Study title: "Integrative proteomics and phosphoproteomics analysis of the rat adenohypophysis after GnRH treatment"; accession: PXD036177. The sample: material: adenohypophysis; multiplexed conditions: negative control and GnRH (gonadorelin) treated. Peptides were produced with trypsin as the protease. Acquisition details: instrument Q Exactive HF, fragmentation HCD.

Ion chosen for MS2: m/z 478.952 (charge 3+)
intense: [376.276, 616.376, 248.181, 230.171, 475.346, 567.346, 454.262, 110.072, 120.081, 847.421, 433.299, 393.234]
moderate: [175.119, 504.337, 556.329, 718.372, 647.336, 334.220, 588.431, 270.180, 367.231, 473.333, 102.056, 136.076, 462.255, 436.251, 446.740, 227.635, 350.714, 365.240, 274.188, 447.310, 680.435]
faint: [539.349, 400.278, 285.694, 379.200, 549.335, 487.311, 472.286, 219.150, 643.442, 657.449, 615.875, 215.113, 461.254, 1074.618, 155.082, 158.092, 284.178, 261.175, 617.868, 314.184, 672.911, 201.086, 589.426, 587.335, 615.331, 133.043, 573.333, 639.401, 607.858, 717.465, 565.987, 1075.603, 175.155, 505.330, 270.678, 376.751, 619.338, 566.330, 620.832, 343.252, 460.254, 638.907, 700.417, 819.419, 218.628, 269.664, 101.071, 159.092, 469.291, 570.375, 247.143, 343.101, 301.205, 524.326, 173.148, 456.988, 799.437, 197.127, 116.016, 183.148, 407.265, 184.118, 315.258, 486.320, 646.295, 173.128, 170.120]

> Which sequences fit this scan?
[+229.1629]-AVSC[+57.0215]AEIVK[+229.1629] [high, 99%]

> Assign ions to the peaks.
immonium E 102.06
immonium C(cam) 133.04
whole tag 230.17
b1 301.21
y1 376.28
b2 400.28
b3-H2O 469.29
y2 475.35
b3 487.31
y3 588.43
b4 647.34
y4 717.47
b5 718.37
b6 847.42

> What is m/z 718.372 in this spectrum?
Assignment for m/z 718.372: b5, i.e. the first 5 residues (AVSCA), charge 1+.

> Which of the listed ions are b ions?
b1, b2, b3, b4, b5 and b6.

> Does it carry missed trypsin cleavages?
No missed sites.

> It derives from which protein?
Ribonuclease P protein subunit p25-like protein (Rpp25l, A6IIW5), residues 67 to 75.